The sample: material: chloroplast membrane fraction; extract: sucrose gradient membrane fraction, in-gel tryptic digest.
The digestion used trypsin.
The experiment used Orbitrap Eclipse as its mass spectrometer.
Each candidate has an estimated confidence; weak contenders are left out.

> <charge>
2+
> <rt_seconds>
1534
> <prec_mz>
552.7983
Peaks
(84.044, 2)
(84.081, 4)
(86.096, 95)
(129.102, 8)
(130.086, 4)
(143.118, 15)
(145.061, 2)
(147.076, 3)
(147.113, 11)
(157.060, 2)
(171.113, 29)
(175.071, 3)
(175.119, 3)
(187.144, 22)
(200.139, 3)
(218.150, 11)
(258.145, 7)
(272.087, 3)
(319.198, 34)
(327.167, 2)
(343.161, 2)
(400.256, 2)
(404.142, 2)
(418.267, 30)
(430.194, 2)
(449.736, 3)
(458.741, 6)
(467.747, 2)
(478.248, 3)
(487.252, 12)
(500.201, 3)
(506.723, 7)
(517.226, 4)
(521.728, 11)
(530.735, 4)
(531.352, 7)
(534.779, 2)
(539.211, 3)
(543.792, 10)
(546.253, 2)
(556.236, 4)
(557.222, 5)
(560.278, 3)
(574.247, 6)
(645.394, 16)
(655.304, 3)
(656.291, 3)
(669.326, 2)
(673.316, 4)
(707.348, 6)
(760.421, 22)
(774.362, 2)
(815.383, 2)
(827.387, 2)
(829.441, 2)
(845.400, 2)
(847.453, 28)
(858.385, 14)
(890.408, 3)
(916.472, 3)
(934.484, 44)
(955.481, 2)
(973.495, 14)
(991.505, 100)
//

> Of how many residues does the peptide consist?
The peptide has 11 residues.

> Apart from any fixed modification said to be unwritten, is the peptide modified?
Nope.

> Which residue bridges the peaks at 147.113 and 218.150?
The gap comes to 71.037. The residue that fits is alanine (A), residue mass 71.037.

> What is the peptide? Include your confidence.
1) IGSSDNIVTAK: confident

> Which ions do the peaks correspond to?
  84.081 immonium K-NH3
  86.096 immonium L/I
  129.102 y1-H2O+
  130.086 y1-NH3+
  143.118 a2+
  145.061 GS internal
  147.076 SS-CO internal
  147.113 y1+
  157.060 SS-H2O internal
  171.113 b2+
  175.071 SS internal
  200.139 y2-H2O+
  218.150 y2+
  258.145 b3+
  319.198 y3+
  327.167 b4-H2O+
  343.161 DNI internal
  400.256 y4-H2O+
  404.142 SSDN internal
  418.267 y4+
  430.194 SDNI internal
  458.741 y9-H2O++
  467.747 y9++
  487.252 y10-H2O++
  531.352 y5+
  543.792 precursor-H2O++
  546.253 a6+
  556.236 b6-H2O+
  557.222 b6-NH3+
  574.247 b6+
  645.394 y6+
  669.326 b7-H2O+
  760.421 y7+
  829.441 y8-H2O+
  847.453 y8+
  916.472 y9-H2O+
  934.484 y9+
  973.495 y10-H2O+
  991.505 y10+

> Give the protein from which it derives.
dihydrolipoyl dehydrogenase (KIW84_040884, A0A9D4X8H0, Pisum sativum), residues 205 to 215.